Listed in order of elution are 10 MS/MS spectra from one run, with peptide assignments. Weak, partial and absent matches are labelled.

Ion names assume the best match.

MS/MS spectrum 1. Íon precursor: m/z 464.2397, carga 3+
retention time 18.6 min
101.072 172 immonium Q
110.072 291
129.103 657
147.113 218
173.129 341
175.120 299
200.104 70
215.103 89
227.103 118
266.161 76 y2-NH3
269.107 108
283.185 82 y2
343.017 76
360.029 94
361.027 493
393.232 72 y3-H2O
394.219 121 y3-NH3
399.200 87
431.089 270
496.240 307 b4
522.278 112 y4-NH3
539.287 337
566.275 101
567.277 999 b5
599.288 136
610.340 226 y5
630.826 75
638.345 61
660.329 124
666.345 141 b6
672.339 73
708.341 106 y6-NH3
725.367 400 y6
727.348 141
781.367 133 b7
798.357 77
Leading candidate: R(+10)EEAAVDAQQQK(+8) [highly likely]
Explained intensity: 40%
Bond coverage: 5 of 11

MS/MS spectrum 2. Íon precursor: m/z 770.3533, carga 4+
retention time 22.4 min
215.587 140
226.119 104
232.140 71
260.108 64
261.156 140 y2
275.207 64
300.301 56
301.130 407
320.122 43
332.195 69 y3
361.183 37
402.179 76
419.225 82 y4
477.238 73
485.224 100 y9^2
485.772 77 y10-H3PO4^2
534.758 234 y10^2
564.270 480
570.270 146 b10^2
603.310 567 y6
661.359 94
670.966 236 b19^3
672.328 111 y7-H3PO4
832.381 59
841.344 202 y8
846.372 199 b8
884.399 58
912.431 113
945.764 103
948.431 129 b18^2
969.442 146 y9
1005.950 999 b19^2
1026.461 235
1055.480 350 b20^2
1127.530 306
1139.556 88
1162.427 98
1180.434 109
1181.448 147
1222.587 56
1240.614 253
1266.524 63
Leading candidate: RGSQNSSEHRPPASSTSEDVKAS(ph)PSSANK [highly likely]
Explained intensity: 53%
Bond coverage: 10 of 28

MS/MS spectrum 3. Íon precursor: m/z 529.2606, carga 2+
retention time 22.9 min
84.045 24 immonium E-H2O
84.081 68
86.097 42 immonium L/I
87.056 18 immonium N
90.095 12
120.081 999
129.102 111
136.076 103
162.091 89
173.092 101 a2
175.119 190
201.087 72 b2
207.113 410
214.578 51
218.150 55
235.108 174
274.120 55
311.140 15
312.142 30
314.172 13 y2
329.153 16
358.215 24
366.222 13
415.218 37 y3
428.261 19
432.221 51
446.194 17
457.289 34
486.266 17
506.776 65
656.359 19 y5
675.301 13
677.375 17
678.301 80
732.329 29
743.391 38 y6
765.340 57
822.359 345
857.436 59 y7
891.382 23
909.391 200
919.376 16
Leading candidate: AENSQLTER(+10) [more likely than not]

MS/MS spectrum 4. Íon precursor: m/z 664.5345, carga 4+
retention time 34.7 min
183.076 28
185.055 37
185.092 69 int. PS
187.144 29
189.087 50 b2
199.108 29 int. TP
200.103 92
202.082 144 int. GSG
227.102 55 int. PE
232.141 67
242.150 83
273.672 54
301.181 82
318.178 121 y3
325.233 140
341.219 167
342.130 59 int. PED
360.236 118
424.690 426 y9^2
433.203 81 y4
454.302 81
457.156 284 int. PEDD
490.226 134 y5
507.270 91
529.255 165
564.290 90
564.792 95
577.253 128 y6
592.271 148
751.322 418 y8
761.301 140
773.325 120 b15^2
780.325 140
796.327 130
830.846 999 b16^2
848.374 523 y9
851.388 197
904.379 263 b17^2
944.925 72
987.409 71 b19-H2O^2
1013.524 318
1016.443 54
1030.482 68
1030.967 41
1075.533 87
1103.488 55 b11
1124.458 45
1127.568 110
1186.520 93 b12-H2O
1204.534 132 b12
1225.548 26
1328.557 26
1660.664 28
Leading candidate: TSGSGFHREGSTPEDDFPSSSGN(deam)GNK [highly likely]
Explained intensity: 58%
Bond coverage: 11 of 25

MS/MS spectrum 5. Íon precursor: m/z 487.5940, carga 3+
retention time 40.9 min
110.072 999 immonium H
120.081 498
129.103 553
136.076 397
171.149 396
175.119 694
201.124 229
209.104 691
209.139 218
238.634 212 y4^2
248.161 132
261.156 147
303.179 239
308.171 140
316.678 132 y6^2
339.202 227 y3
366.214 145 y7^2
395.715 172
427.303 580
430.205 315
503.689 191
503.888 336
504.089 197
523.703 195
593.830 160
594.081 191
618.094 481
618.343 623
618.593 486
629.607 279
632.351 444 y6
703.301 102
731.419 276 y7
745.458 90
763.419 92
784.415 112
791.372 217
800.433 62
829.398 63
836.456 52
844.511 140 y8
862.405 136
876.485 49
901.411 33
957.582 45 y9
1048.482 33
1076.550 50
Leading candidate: AGNNM(ox)LLVGVHGPR(+10) [highly likely]
Explained intensity: 21%
Bond coverage: 6 of 13

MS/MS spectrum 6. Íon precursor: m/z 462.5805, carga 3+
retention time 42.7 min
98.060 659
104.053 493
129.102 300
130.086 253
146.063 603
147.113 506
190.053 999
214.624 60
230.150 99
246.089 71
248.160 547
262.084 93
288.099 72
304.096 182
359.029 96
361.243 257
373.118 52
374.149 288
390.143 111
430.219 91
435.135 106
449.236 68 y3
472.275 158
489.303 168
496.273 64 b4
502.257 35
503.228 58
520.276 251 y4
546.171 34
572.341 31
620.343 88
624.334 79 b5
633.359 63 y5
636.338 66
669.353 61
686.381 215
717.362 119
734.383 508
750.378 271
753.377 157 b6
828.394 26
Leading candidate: SR(+10)LEQEIATYR(+10) [more likely than not]

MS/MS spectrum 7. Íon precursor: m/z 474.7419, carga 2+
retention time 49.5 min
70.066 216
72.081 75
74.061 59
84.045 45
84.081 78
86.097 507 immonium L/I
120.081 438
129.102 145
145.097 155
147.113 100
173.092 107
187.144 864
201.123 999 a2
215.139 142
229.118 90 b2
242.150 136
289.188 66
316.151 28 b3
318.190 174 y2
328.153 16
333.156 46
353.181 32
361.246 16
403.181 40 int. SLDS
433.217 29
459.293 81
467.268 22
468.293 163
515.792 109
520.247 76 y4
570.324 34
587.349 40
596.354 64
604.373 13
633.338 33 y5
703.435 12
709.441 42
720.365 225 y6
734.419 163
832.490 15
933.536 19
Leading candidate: DISLDSYK(+8) [about even]

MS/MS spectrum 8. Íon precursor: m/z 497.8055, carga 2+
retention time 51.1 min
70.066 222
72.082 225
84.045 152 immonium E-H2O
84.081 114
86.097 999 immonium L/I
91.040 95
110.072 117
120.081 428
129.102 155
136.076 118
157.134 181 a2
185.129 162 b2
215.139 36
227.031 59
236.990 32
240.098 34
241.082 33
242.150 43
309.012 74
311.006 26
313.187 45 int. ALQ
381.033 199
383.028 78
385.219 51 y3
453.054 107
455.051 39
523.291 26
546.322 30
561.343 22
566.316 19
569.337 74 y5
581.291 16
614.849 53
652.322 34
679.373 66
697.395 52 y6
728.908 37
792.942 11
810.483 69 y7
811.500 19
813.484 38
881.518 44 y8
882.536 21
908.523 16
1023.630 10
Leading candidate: LALQALTEK(+8) [more likely than not]

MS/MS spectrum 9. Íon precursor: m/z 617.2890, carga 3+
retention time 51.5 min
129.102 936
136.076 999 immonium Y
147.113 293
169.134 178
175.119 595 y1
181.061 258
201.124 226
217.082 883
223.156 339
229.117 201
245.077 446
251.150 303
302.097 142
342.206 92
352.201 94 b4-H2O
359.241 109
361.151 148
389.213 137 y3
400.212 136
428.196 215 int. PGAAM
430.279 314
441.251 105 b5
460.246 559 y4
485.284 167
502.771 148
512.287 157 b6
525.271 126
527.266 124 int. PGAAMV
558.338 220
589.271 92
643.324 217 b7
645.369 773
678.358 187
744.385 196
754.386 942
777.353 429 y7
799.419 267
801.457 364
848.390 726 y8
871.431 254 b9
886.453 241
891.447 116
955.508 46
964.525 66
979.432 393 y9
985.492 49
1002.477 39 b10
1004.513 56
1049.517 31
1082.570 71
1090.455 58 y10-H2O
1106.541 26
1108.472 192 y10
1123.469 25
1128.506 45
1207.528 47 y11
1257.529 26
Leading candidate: SKPGAAMVEMAD(-h2o)GYAVDR [highly likely]
Explained intensity: 37%
Bond coverage: 10 of 17

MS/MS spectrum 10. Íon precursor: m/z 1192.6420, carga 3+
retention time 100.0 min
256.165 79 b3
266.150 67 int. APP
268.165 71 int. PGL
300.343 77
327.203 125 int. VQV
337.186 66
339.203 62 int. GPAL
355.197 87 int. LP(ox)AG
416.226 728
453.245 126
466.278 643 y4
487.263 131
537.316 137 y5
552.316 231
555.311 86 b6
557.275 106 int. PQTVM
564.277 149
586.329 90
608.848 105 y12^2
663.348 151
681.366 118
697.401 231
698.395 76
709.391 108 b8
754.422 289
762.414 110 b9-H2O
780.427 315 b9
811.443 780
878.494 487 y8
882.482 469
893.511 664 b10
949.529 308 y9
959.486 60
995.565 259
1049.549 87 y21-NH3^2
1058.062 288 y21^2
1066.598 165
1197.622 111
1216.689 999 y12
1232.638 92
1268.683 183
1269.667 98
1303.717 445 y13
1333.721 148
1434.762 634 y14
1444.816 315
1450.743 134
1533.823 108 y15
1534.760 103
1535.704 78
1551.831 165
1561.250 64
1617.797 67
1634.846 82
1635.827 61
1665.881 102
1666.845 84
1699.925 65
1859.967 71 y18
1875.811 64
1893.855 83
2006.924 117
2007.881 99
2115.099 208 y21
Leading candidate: AIALGEGPALP(ox)AGVQVPTGPQTVMSPGLAPMLAPPPR picked at isotope +1 [more likely than not]; else AIALGEGPALPAGVQVPTGP(ox)QTVMSPGLAPMLAPPPR picked at isotope +1 [less likely]; else AIALGEGPALPAGVQVP(ox)TGPQTVMSPGLAPMLAPPPR picked at isotope +1 [less likely]

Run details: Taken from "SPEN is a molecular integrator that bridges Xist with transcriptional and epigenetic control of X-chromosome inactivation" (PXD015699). The sample was obtained from Mus musculus. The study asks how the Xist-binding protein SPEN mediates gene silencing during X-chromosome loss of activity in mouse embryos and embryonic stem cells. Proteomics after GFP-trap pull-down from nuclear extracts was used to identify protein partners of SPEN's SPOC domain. The sample: material: nuclear extract; extract: GFP-trap immunoprecipitate. enzyme=trypsin. Fragmentation was carried out by HCD, with Q Exactive HF-X as the instrument.